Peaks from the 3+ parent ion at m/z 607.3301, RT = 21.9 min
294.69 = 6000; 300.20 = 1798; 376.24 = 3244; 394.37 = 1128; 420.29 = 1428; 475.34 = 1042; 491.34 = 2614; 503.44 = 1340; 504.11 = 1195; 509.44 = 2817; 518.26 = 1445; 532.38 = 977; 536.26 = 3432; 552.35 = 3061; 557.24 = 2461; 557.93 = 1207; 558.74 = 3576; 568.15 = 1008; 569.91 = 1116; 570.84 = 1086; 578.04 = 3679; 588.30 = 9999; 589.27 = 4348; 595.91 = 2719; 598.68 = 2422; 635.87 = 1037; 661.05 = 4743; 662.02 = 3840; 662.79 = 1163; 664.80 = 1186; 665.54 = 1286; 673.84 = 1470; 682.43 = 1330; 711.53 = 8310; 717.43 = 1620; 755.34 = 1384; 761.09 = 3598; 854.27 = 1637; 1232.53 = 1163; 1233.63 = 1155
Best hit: LGEVVNTHGPVEPDK(+229.16)
P(correct): 0.99
Mods: a TMT 6/10/11-plex tag on K15; Precursor mass error: +0.3 ppm; Matched intensity: 52%; Backbone bonds with an ion: 7 of 14; Measured neutral mass: 1818.968 Da; Order not fixed by the main ion series: G2-E3, V5-V11
Annotated peaks: {"294.69": "y3²⁺", "300.20": "b3", "376.24": "y1", "491.34": "y2", "552.35": "b11²⁺", "569.91": "y14³⁺", "588.30": "y3", "589.27": "y3 13C", "595.91": "y9-H2O²⁺", "665.54": "b13²⁺", "711.53": "y11²⁺", "717.43": "y4", "761.09": "y12²⁺", "854.27": "y14²⁺", "1232.53": "b12"}

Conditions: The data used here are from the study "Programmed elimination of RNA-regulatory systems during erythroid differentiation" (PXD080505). Organisms in this study: Homo sapiens and Mus musculus. Protease used: trypsin. The spectra were recorded with CID fragmentation. The fragment scans are low resolution (about ±0.5 m/z).